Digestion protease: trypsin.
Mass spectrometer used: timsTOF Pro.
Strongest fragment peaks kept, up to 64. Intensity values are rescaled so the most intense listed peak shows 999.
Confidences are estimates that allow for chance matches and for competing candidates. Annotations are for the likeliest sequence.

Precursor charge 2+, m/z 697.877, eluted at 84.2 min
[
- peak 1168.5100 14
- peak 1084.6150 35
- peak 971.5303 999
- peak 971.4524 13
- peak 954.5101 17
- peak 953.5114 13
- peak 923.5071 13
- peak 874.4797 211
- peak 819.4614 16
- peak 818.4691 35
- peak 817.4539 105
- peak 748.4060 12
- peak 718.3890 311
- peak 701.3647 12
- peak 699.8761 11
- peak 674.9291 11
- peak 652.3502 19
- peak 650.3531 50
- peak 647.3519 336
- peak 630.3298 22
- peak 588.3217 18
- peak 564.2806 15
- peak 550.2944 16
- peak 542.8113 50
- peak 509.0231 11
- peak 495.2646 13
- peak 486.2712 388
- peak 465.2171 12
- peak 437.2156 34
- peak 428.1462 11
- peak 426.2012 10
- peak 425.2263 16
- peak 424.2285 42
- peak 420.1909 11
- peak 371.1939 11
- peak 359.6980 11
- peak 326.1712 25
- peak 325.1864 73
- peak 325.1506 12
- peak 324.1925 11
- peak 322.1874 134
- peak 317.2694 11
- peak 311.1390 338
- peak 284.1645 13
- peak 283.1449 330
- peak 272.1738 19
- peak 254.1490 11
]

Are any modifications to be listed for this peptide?
Modifications to report: none.

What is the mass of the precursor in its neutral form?
From (m/z − 1.00728) × 2 we get 1393.739 Da.

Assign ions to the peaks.
322.1874  y_2 +FR
437.2156  y_3 +D
550.2944  y_4 +L
647.3519  y_5 +P
718.3890  y_6 +A
359.6980  y_6++
817.4539  y_7 +V
874.4797  y_8 +G
971.5303  y_9 +P
486.2712  y_9++
1084.6150  y_10 +I
542.8113  y_10++
311.1390  b_2 +FY
748.4060  b_7
420.1909  y_3-NH3
630.3298  y_5-NH3
701.3647  y_6-NH3
954.5101  y_9-NH3
283.1449  a_2
254.1490  int(PGV)
325.1864  int(PGVA)
326.1712  int(PLD)

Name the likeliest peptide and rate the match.
FYIPGVAPLDFR
Chance of being right: 99%
Next best: n/a

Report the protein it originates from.
Transmembrane 9 superfamily member (XAT740_LOCUS39031, A0A815SAH6, Adineta ricciae), residues 22 to 33.